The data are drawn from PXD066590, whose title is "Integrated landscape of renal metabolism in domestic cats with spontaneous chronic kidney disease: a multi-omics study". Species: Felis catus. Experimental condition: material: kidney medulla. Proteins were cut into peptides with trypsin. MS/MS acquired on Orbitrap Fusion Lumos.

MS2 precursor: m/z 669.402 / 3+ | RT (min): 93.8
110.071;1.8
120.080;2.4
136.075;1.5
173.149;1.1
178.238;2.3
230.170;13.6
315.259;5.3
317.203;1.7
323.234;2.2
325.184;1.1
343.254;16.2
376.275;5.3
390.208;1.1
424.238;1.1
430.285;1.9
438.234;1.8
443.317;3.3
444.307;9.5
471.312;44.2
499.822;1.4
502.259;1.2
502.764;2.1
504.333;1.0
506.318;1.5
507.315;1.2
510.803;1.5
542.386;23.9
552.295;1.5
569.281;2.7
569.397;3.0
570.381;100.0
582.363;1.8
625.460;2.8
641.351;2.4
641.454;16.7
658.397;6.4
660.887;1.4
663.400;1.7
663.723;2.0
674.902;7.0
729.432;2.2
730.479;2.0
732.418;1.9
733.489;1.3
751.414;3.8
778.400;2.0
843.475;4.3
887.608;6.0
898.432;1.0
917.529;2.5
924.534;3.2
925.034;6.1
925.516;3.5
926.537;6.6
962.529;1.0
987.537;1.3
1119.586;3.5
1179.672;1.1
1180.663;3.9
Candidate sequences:
1. (+229.16)-SLLDANFEPGK(+229.16)K(+229.16) - 99%
Modified residues: a TMT 6/10/11-plex tag on the N-terminus, a TMT 6/10/11-plex tag on K11 and a TMT 6/10/11-plex tag on K12; Molecular formula: C83[13C]12H155N18[15N]3O25; Calculated monoisotopic mass: 2005.1817 Da; Matched intensity: 20%; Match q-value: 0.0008; Protein's organism: Felis catus
Annotation: 376.275 is y1+, 887.608 is y4+, 444.307 is y4++, 582.363 is y6++, 674.902 is y8++, 732.418 is y9++, 317.203 is b1+, 430.285 is b2+, 658.397 is b4+, 729.432 is b5+, 843.475 is b6+, 1119.586 is b8+, 499.822 is y5-H2O++, 663.400 is p-H2O+++, 663.723 is p-NH3+++, 120.080 is Imm-F, 230.170 is whole tag